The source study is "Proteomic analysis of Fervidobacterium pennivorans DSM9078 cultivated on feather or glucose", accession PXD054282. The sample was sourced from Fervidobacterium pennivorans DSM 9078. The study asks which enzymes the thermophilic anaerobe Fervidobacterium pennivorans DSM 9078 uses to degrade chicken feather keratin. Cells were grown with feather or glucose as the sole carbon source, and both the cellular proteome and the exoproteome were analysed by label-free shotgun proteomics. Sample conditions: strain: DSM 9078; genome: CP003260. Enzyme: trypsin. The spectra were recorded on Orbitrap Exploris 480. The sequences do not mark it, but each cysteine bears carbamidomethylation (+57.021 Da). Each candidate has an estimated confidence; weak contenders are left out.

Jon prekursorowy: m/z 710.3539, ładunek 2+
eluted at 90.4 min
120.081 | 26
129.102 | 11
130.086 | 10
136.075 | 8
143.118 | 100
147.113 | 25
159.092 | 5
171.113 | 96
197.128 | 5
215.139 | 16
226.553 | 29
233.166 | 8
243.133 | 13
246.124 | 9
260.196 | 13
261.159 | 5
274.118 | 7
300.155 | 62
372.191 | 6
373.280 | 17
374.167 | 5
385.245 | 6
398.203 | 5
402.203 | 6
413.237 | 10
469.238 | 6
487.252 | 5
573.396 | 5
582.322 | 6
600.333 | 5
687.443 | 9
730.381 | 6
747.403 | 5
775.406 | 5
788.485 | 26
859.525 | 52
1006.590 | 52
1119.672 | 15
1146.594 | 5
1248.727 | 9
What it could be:
* SWEELASDILEK [about even]
Precursor neutral mass: 1418.693 Da
Fragment ions:
129.102,y1-H2O
130.086,y1-NH3
147.113,y1
159.092,imm. W
246.124,a2
274.118,b2
600.333,y5-NH3
775.406,y7
1146.594,y10